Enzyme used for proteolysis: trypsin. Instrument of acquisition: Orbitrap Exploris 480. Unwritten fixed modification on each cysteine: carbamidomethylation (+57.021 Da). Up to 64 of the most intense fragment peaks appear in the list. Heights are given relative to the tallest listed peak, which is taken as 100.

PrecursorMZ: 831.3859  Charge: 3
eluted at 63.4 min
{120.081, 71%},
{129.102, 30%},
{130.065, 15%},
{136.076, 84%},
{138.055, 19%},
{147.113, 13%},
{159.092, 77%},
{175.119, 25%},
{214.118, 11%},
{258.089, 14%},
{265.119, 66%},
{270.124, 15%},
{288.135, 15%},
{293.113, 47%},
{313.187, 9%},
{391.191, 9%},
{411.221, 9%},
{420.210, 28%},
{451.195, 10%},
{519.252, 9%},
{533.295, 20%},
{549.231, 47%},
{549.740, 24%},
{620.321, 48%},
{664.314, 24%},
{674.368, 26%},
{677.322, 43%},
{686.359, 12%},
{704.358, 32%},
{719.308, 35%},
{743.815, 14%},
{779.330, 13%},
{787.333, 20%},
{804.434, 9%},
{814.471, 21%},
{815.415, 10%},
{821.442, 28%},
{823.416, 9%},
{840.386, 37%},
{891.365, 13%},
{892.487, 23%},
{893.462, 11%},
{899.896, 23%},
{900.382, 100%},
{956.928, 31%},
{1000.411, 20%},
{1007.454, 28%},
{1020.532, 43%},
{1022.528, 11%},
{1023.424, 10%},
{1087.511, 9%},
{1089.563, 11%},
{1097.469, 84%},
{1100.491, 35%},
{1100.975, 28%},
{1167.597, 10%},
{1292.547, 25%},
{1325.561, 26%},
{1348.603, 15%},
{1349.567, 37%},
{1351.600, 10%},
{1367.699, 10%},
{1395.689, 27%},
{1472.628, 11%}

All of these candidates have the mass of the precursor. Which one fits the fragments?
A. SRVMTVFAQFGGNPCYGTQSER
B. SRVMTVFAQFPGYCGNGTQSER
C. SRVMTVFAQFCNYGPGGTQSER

Option A. How many b and y ions does each candidate match? 17 for A, 12 for B and 13 for C.

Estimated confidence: secure, 99%
Peak annotations:
- 120.081: immonium F
- 136.076: immonium Y
- 175.119: y1
- 391.191: y3
- 411.221: b7^2+
- 519.252: y4
- 549.231: y9^2+
- 674.368: b6
- 677.322: y6
- 821.442: b7
- 840.386: y7
- 892.487: b8
- 899.896: b16-NH3^2+
- 1000.411: y8
- 1020.532: b9
- 1097.469: y9
- 1167.597: b10
- 1325.561: y12
- 1367.699: a13
- 1395.689: b13
- 1472.628: y13